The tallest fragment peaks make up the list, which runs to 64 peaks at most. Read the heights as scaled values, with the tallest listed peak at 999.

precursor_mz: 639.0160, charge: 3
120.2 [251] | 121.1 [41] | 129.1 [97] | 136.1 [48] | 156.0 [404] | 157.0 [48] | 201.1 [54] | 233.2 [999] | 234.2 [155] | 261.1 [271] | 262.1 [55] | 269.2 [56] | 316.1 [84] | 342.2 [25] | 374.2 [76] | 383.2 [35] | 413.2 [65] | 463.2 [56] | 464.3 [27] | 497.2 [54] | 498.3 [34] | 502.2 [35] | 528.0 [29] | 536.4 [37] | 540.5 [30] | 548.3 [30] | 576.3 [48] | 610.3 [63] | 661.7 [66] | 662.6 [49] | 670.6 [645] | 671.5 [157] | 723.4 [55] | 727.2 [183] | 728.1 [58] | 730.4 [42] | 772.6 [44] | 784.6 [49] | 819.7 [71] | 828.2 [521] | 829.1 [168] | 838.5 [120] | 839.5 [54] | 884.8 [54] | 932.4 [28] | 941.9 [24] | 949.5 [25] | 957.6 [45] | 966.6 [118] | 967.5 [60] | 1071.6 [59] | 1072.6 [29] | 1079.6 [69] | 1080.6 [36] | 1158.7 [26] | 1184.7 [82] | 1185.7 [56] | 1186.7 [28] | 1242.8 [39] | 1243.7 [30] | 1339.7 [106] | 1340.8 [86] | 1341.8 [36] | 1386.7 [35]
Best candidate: FISDIPYLKDLLNNIH
Match confidence: high
Elemental formula: C90H139N21O25
Calculated monoisotopic mass: 1914.0251 Da
Precursor mass error: +0.6 ppm
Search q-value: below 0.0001
Protein: LINE-1 type transposase domain-containing protein 1 (L1td1, Q587J6)
Position in protein: 767-782
Order not fixed by the main ion series: F1-I2
Explained peaks:
233.2 → a2
670.6 → y11 2+
828.2 → y14 2+
156.0 → y1
261.1 → b2
120.2 → imm(F)
727.2 → y12 2+
838.5 → y7
966.6 → y8
1339.7 → y11
1340.8 → y11 isotope
1079.6 → y9
610.3 → y5
967.5 → y8 isotope
269.2 → y2
463.2 → b4
723.4 → y6
839.5 → y7 isotope
497.2 → y4
784.6 → y13 2+
136.1 → imm(Y)
576.3 → b5
1242.8 → y10
1080.6 → y9 isotope
383.2 → y3
1243.7 → y10 isotope
548.3 → a5
540.5 → y9 2+
949.5 → b8

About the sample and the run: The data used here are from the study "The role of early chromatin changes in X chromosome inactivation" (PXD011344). organism=Mus musculus. Sample details: strain: TX1072 female embryonic stem cell line or derived clone; material: embryonic stem cell nuclear extract; extract: anti-FLAG immunoprecipitation, on-bead digest. The digest was prepared with trypsin. Instrument: Orbitrap Fusion, HCD. Expect fragment mass errors of up to 0.5 m/z.